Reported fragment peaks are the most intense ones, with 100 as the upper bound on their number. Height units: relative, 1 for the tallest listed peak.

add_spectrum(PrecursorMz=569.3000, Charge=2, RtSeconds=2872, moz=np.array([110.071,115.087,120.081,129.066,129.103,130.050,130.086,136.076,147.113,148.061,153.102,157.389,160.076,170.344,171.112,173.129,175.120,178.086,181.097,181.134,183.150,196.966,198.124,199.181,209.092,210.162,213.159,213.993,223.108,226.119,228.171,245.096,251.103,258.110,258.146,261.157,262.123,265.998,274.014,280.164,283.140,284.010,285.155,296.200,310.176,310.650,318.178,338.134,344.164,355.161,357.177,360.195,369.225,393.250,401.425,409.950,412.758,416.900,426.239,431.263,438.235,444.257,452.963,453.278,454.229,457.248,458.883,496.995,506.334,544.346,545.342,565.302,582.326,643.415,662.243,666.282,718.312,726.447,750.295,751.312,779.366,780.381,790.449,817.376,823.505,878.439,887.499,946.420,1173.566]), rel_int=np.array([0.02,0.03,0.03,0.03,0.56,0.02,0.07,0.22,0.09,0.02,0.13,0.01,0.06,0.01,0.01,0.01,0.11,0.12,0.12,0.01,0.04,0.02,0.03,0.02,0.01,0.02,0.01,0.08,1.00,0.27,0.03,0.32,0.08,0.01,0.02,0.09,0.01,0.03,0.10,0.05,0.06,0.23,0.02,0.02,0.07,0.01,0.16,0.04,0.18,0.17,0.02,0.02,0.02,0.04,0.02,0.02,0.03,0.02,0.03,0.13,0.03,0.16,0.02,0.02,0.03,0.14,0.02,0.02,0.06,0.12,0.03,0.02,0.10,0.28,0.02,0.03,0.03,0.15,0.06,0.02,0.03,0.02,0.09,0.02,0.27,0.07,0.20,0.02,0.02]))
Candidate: SYPM[+15.9949]VLLGNK
Confidence: 90%
Elemental formula: C51H84N12O15S
Calculated mass: 1136.5900 Da
Protein match: Ras-related protein Rab-7b (RAB7B, Q96AH8)
Location: 116-125
Organism: Homo sapiens
Observed mass: 1136.585 Da
Peaks accounted for: a2 223.108, y1-18 129.103, y6 643.415, y8-64 823.505, imm. Y 136.076, y8 887.499, int PM[+15.9949]V 344.164, y3 318.178, y8^2+ 444.257, y7-64 726.447, int PM[+15.9949]VL 457.248, y4 431.263, y5 544.346, y1 147.113, y7 790.449, y2 261.157, b2 251.103, y1-17 130.086, int M[+15.9949]VL 360.195, int LGN 285.155

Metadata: The sample originates from Homo sapiens. Tandem mass spectra were obtained by HCD.